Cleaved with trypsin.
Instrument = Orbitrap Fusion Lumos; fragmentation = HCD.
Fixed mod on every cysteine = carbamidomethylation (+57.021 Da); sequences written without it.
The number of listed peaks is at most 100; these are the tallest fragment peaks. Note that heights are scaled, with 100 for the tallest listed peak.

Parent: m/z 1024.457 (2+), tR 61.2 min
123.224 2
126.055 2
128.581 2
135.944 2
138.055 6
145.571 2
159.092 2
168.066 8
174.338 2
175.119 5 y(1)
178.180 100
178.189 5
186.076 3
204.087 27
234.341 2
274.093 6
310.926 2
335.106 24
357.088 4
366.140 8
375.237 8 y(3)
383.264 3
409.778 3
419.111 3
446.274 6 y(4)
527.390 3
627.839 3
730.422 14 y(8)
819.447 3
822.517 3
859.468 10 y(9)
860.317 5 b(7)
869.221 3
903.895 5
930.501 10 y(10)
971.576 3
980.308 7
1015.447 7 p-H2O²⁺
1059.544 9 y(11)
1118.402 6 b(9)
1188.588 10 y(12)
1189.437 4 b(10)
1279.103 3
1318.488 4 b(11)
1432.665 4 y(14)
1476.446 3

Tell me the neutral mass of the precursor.
Multiplying (m/z − 1.00728) by 2 gives a neutral mass of 2046.899 Da.

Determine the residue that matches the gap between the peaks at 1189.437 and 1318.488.
Gap 129.051: glutamate (E), residue mass 129.043.

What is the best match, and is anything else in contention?
LEDEEDEEEAEGGGLASLR
Probability correct: 99%
Alternatives: none close

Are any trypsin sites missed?
Zero missed sites.

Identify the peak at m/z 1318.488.
The peak at m/z 1318.488 belongs to b(11), i.e. the first 11 residues (LEDEEDEEEAE), charge 1+.

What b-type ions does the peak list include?
b7, b9, b10 and b11.

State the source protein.
Probable G-protein coupled receptor 162 (GPR162, Q16538, Homo sapiens), residues 462 to 480 (not unique: other genes encoding it, 1).